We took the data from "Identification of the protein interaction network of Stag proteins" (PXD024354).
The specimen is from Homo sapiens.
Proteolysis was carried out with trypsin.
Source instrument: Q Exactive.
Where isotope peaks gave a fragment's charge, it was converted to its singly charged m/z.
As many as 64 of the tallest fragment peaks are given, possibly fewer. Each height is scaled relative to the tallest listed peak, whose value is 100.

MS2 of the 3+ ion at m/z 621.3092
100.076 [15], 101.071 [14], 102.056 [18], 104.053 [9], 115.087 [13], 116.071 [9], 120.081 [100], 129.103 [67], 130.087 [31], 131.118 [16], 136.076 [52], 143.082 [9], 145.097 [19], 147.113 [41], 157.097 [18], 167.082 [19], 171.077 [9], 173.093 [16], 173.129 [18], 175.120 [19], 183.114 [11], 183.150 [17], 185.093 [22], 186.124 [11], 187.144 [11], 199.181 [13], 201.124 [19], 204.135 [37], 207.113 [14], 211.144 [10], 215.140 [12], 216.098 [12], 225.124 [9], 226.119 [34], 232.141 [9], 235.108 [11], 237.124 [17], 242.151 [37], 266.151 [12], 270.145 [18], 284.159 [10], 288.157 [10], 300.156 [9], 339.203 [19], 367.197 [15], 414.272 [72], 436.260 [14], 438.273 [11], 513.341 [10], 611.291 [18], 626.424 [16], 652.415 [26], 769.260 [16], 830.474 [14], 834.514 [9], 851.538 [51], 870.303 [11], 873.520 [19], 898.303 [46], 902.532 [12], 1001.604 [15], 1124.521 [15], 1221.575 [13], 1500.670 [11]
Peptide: ATNESEDEIPQLVPIGK with a sodium ion in place of a proton (+21.982 Da) (unlocalised)
Certainty: 0.90
Source protein: Ribosomal L1 domain-containing protein 1 (RSL1D1, O76021) | Protein positions: 357-373 | Observed mass: 1860.906 Da
Assignments: {"y1": 147.113, "y2": 204.135, "y4": 414.272, "y5": 513.341, "y6": 626.424, "y8": 851.538, "b2": 173.093, "b7": 769.260, "b8": 898.303, "y1-H2O": 129.103, "y1-NH3": 130.087, "y2-H2O": 186.124, "y8-NH3": 834.514, "a2": 145.097, "internal IPQ": 339.203, "internal PQLV": 438.273, "Q immonium": 101.071, "E immonium": 102.056}